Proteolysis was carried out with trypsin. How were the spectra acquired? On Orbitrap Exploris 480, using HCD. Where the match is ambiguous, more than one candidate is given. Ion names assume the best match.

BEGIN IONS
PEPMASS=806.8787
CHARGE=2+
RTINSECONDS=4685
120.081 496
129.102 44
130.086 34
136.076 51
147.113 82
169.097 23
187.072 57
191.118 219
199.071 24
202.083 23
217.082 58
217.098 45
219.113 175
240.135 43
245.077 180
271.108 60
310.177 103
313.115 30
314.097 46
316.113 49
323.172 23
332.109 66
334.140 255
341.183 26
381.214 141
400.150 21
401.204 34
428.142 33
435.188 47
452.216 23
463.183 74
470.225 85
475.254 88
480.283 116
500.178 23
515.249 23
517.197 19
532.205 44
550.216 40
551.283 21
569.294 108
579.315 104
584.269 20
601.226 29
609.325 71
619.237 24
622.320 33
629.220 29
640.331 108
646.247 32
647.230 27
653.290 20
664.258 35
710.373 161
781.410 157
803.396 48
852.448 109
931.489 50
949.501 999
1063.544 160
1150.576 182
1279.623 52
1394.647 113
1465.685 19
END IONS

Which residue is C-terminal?
Lysine [K].

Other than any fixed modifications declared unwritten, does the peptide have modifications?
The answer is no.

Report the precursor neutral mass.
Computed: 1611.743 Da. Method: (m/z − 1.00728) × 2.

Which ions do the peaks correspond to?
{"y1": 147.113, "y2": 310.177, "y3": 381.214, "y4": 480.283, "y5": 609.325, "y6": 710.373, "y7": 781.410, "y8": 852.448, "y9": 949.501, "y9^2": 475.254, "y10": 1063.544, "y11": 1150.576, "y12": 1279.623, "y13": 1394.647, "y14": 1465.685, "b2": 219.113, "b3": 334.140, "b4": 463.183, "b5": 550.216, "b6": 664.258, "y1-H2O": 129.102, "y1-NH3": 130.086, "y9-H2O": 931.489, "b5-H2O": 532.205, "b6-H2O": 646.247, "b6-NH3": 647.230, "a2": 191.118, "a4": 435.188, "internal-PA": 169.097, "internal-AD": 187.072, "internal-ES-H2O": 199.071, "internal-SN": 202.083, "internal-ES": 217.082, "internal-PAA": 240.135, "internal-DE": 245.077, "internal-DES-H2O": 314.097, "internal-ADE": 316.113, "internal-DES": 332.109, "internal-PAAT": 341.183, "internal-ATEV": 401.204, "internal-PAATE": 470.225, "internal-PAATEV": 569.294, "imm. F": 120.081, "imm. Y": 136.076}

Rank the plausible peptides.
FADESNPAATEVAYK
Estimated confidence: firm, 99%

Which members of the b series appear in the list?
b2, b3, b4, b5 and b6.